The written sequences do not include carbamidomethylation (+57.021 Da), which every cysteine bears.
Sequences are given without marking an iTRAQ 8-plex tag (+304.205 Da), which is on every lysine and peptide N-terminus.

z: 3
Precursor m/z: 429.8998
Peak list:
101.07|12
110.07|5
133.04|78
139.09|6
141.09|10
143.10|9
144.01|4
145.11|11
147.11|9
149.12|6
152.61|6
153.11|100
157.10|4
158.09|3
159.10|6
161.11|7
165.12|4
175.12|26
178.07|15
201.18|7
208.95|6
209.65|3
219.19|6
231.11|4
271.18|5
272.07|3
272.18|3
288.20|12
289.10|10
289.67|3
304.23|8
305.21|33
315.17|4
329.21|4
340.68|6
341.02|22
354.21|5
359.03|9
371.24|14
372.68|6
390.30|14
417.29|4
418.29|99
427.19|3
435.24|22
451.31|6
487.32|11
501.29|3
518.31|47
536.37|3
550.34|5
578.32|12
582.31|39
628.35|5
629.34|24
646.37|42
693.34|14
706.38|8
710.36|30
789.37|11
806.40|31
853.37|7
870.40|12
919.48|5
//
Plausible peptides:
  LCQFM[Oxidation]LR (0.99)
Molecular formula: C49[13C]7H94N15[15N]O14S2; Calculated mass: 1286.6782 Da; Backbone bonds with an ion: 6 of 6; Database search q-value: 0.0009; Source protein: Aminoacyl-transfer RNA synthetases class-II family profile domain-containing protein (PHATRDRAFT_44902, B7FW24); Order not fixed by the main ion series: none
Marked peaks: imm Q (101.07), imm C(cam) (133.04), y1-NH3 (158.09), y1 (175.12), y2-NH3 (271.18), y2 (288.20), tag ion (305.21), y3-CH4SO (371.24), a1 (390.30), b1 (418.29), y6-NH3++ (427.19), y3 (435.24), y4-CH4SO (518.31), a2 (550.34), b2 (578.32), y4 (582.31), y5-CH4SO (646.37), y5-NH3 (693.34), b3 (706.38), y5 (710.36), y6-CH4SO (806.40), y6-NH3 (853.37), y6 (870.40)

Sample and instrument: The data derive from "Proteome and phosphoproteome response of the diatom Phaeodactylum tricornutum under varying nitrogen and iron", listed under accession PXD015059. This sample is of Phaeodactylum tricornutum origin. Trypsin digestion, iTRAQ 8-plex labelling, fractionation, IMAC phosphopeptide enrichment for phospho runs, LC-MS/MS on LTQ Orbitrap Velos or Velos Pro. The sample: material: cells. Proteolysis: trypsin. Acquisition was done on LTQ Orbitrap Velos.